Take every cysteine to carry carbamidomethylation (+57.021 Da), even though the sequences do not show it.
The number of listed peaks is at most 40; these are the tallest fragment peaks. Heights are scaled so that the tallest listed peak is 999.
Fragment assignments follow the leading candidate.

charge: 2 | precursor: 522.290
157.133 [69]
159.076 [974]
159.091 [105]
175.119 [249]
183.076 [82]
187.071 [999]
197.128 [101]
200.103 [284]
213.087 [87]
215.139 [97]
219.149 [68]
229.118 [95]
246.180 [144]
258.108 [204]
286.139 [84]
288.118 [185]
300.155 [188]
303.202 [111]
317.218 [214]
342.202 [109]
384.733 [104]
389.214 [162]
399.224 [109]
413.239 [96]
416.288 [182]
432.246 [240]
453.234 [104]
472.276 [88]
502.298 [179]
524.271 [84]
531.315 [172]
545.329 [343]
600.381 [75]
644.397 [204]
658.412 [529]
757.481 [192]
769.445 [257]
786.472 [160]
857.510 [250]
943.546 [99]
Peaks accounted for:
ion	m/z
a2	159.08
b2	187.07
AQ internal	200.10
LD internal	229.12
y2	246.18
b3	258.11
DAV internal	286.14
LDA internal	300.16
y3	317.22
LLD internal	342.20
y7-H2O++	384.73
LDAV internal	399.22
LLDA internal	413.24
y4	432.25
y5	545.33
y6	658.41
y7-NH3	769.45
y7	786.47
y8	857.51
Proposed peptide: DAAQLLDAVK
ID confidence: 99%
Formula: C45H78N12O16
Theoretical neutral mass: 1042.5659 Da
Share of listed intensity explained: 67%
Bond coverage: 7 of 9
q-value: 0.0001
Observed mass: 1042.565 Da
Likely co-fragmented peptide: TGELLDLGVK, charge 2, m/z 522.80; its peaks: b3 288.12, y3 303.20, y4 416.29, y5 531.32, y6 644.40, y7 757.48, y9 943.55

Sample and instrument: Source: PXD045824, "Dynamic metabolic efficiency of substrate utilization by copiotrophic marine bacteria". Species in the dataset: Alteromonas macleodii and Ruegeria pomeroyi DSS-3. Digestion was done with trypsin. The experiment used Orbitrap Fusion as its mass spectrometer.